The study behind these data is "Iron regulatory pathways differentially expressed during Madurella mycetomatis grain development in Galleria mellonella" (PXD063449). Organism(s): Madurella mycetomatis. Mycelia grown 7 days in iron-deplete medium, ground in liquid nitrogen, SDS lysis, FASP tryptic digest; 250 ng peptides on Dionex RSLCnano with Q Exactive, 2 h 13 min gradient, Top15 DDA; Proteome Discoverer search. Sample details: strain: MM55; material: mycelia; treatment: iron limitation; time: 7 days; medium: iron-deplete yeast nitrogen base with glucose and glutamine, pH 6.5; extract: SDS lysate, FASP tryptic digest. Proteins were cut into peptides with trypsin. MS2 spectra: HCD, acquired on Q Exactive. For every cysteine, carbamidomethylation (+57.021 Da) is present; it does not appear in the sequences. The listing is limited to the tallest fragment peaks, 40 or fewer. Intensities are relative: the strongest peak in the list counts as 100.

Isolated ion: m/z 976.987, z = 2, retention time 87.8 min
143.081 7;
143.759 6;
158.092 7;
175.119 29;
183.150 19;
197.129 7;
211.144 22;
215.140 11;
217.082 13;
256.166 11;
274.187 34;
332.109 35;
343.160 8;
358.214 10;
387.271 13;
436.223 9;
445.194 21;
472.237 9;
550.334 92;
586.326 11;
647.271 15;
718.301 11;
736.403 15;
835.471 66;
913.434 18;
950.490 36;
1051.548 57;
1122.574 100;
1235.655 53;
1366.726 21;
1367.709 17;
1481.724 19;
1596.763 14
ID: AALTDDMLATDVADYLVR (0.99)
PTMs: none
Formula: C84H137N21O30S
Theoretical neutral mass: 1951.9561 Da
Explained intensity: 83%
Backbone bonds with an ion: 15 of 17
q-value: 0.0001
Residues whose order the peaks leave open: A13-D14
Peaks accounted for: 143.081: b2, 158.092: y1-NH3, 175.119: y1, 197.129: internal-LT-H2O, 215.140: internal-LT, 217.082: internal-TD, 256.166: b3, 274.187: y2, 332.109: internal-TDD, 387.271: y3, 445.194: internal-LTDD, 472.237: b5, 550.334: y4, 718.301: b7, 736.403: y6, 835.471: y7, 950.490: y8, 1051.548: y9, 1122.574: y10, 1235.655: y11, 1366.726: y12, 1481.724: y13, 1596.763: y14